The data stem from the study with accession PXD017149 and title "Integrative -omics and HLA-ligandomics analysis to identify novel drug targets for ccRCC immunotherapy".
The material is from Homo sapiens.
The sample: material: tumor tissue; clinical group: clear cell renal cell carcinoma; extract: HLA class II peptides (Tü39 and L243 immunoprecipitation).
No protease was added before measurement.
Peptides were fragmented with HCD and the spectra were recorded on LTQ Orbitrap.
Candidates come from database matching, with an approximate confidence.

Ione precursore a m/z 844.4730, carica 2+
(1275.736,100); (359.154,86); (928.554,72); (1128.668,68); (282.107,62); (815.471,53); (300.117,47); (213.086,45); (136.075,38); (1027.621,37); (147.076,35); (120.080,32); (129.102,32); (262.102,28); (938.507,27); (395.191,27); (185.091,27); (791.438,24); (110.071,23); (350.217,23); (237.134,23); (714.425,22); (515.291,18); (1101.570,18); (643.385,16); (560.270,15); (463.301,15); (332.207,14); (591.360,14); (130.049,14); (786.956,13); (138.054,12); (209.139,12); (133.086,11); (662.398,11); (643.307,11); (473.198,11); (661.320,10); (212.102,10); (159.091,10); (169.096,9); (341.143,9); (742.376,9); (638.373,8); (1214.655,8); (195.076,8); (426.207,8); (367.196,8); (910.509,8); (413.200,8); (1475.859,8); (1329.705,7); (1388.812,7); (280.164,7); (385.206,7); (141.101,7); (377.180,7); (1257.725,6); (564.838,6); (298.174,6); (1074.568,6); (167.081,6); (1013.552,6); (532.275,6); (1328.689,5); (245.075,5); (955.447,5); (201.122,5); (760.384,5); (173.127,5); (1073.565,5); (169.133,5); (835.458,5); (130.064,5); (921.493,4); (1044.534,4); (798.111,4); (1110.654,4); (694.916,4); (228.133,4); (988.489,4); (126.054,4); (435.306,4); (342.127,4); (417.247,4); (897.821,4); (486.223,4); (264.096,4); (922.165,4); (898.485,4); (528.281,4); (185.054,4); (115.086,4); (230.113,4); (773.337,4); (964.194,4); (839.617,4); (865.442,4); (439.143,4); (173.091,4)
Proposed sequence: DPSIFTVLTAKSVRPG - 99%
Formula: C76H126N20O23
Calculated mass: 1686.9305 Da
Precursor error: +0.6 ppm
Explained intensity: 53%
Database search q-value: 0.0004
From protein: Homogentisate 1,2-dioxygenase (HGD, Q93099)
Protein positions: 294-309
Explained peaks: 173.091 is y2 +PG; 515.291 is y5 +SVR; 643.385 is y6 +K; 714.425 is y7 +A; 815.471 is y8 +T; 928.554 is y9 +L; 1027.621 is y10 +V; 1128.668 is y11 +T; 564.838 is y11²⁺; 1275.736 is y12 +F; 638.373 is y12²⁺; 1388.812 is y13 +I; 694.916 is y13²⁺; 1475.859 is y14 +S; 786.956 is y15²⁺ +P; 213.086 is b2 +DP; 300.117 is b3 +S; 413.200 is b4 +I; 560.270 is b5 +F; 661.320 is b6 +T; 760.384 is b7 +V; 1110.654 is y11-H2O; 1257.725 is y12-H2O; 195.076 is b2-H2O; 282.107 is b3-H2O; 395.191 is b4-H2O; 643.307 is b6-H2O; 742.376 is b7-H2O; 185.091 is a2; 385.206 is a4; 532.275 is a5; 835.458 is prec-H2O²⁺; 173.127 is internal SI-CO; 201.122 is internal SI; 280.164 is internal PSI-H2O; 298.174 is internal PSI; 120.080 is imm(F)
Probable second peptide in the scan: HVIIQAEFYLNPDQ, charge 2, m/z 843.93; its peaks: 147.076 is y1; 237.134 is b2; 262.102 is y2; 350.217 is b3; 359.154 is y3; 463.301 is b4; 473.198 is y4; 591.360 is b5; 662.398 is b6; 791.438 is b7; 938.507 is b8; 1101.570 is b9; 1214.655 is b10; 1328.689 is b11